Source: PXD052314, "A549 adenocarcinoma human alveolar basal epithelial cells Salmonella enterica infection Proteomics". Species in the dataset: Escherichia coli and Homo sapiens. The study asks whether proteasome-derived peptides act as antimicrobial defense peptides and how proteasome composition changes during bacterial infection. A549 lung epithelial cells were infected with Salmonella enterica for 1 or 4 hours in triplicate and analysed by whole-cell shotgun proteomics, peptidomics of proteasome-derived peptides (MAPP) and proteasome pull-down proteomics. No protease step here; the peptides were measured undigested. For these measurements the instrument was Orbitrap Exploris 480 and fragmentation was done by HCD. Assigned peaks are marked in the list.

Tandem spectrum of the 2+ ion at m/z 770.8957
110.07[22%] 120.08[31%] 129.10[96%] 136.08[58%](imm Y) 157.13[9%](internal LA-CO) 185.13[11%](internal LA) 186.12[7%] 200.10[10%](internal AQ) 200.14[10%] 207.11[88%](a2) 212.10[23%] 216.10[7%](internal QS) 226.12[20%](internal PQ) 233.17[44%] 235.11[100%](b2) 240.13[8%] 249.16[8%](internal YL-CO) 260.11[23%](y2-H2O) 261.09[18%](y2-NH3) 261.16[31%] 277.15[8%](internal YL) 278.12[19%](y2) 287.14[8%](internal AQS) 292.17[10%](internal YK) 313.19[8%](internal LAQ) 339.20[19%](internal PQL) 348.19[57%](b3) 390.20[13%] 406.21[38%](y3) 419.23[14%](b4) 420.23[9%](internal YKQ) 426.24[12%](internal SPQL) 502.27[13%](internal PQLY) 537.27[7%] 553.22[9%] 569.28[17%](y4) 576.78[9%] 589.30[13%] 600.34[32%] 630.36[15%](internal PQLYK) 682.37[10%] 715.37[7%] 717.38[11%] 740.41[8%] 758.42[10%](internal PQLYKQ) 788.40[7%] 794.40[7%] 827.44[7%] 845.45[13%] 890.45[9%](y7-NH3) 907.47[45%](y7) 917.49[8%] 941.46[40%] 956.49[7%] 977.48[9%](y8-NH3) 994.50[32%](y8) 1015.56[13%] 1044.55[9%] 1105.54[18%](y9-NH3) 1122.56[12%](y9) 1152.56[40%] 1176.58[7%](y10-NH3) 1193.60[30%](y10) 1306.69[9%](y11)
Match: AYLAQSPQLYKQM (very strong)
Modified residues: none; Monoisotopic mass: 1539.7755 Da; Precursor mass error: +0.8 ppm; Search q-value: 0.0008; Species: Homo sapiens; Residues whose order the peaks leave open: A1-Y2, P7-L9, Q12-M13